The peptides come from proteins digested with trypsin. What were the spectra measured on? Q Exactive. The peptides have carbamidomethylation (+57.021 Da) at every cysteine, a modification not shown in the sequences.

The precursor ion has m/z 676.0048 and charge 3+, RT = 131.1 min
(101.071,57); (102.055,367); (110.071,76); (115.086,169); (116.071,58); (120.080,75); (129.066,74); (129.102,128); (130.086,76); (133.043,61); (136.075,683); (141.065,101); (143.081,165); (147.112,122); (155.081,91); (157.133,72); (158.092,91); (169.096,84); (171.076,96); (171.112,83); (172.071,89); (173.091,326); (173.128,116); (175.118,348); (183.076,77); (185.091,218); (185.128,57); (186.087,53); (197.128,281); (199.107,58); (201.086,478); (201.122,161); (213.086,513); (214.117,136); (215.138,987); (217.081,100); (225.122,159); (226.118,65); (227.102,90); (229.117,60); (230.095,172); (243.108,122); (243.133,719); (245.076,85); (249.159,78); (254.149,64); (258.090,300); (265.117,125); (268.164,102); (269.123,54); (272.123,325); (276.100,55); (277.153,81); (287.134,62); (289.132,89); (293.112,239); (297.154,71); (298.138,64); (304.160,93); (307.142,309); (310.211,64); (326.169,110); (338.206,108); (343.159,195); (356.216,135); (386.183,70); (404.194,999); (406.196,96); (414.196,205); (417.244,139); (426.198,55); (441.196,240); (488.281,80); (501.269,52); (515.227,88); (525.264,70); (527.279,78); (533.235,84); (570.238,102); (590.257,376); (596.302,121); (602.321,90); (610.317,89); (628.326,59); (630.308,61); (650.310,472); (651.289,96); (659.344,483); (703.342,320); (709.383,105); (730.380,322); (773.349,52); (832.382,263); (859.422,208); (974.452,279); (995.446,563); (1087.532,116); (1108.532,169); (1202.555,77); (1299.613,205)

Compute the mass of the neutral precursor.
2024.993 Da [(m/z − 1.00728) × 3].

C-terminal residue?
Arginine (R).

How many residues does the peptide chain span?
Peptide length = 20 residues.

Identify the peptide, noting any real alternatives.
AEAAAITVPDIDEAGNAIER (prob. 99%)

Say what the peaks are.
175.12 → y1
304.16 → y2
417.24 → y3
488.28 → y4
602.32 → y5
659.34 → y6
730.38 → y7
859.42 → y8
974.45 → y9
1087.53 → y10
1202.56 → y11
1299.61 → y12
650.31 → y12^2
201.09 → b2
272.12 → b3
343.16 → b4
414.20 → b5
527.28 → b6
628.33 → b7
158.09 → y1-NH3
287.13 → y2-NH3
183.08 → b2-H2O
610.32 → b7-H2O
709.38 → b8-H2O
173.09 → a2
214.12 → int. AAA
243.11 → int. AGN
326.17 → int. PDI
441.20 → int. PDID
570.24 → int. PDIDE
102.06 → imm E
Likely interfering peptide: ELIYELGEPCK [z=2] - y1 147.11, b2 243.13, y2 307.14, b3 356.22, y3 404.19, y4 533.24, y5 590.26, y6 703.34, y7 832.38, y8 995.45, y9 1108.53